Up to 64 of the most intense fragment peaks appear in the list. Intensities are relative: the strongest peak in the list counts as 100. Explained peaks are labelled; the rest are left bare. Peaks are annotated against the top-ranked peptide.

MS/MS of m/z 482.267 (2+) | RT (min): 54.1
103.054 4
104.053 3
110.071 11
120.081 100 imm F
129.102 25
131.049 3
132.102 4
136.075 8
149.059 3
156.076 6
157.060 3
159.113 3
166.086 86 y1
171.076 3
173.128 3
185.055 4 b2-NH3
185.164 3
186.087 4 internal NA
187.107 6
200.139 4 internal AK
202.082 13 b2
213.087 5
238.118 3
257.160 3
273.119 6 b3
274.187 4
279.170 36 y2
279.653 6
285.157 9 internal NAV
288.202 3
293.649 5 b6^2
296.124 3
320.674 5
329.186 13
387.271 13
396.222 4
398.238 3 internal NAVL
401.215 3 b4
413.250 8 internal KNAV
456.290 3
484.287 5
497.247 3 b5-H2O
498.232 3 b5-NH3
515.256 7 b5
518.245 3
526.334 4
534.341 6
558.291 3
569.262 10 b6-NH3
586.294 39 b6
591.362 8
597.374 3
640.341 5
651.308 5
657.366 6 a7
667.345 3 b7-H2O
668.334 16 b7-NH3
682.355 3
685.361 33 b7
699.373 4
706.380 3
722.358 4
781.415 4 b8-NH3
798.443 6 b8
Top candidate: SNAKNAVLF
ID confidence: confident, 99%
Other contenders: none found
Molecular formula: C43H70N12O13
Calculated monoisotopic mass: 962.5185 Da
Explained intensity: 66%
Bonds covered: 7 of 8
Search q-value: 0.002
Source protein: AP-2 complex subunit alpha-2 (AP2A2, O94973)
Residues: 302-310
Species: Homo sapiens
Peptide ends: one end was not made by the enzyme

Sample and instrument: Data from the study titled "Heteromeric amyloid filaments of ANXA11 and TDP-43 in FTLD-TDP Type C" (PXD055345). The biological material was derived from Homo sapiens. Conditions of this sample: material: prefrontal cortex, sarkosyl-insoluble filament extract; clinical group: FTLD-TDP type C; extract: sarkosyl-insoluble, chymotrypsin digest; fraction: 2. Proteins were digested with chymotrypsin. MS2 spectra: HCD, acquired on Q Exactive Plus.